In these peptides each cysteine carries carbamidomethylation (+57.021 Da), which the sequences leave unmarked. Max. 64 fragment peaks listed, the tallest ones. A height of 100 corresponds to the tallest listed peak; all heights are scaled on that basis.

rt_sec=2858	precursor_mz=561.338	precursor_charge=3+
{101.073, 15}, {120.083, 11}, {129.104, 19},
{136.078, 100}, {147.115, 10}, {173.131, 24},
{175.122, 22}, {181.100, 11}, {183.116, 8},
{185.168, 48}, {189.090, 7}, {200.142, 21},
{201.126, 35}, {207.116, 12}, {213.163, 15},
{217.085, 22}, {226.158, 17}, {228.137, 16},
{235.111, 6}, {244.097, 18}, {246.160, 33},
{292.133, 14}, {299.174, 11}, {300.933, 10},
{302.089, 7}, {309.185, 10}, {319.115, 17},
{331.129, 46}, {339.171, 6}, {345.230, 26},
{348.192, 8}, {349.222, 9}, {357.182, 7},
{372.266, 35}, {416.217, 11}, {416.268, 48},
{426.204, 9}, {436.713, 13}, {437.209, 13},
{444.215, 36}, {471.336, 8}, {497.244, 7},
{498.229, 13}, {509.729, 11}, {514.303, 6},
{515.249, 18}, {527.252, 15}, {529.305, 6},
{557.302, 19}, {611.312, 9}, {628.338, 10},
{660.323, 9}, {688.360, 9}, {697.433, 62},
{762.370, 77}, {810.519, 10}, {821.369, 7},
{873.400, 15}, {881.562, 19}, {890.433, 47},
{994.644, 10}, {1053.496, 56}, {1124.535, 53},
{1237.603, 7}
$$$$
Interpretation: VLN(+0.98)STTALALPEVPKK (confidence 90%)
PTMs: deamidation on N3
Chemical formula: C76H132N18O24
Calculated mass: 1680.9662 Da
Share of listed intensity explained: 19%
Bonds covered: 8 of 15
Fragment annotation: 129.104 [y1-H2O]; 147.115 [y1]; 185.168 [a2]; 213.163 [b2]; 349.222 [y6++]; 372.266 [y3]; 471.336 [y4]; 688.360 [b7]; 697.433 [y6]; 810.519 [y7]; 881.562 [y8]; 994.644 [y9]

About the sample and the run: The sample: material: bacterial cells; medium: meat simulation medium; time: exponential growth phase. Protein digestion was performed with trypsin. Acquisition details: instrument Q Exactive HF-X, fragmentation HCD.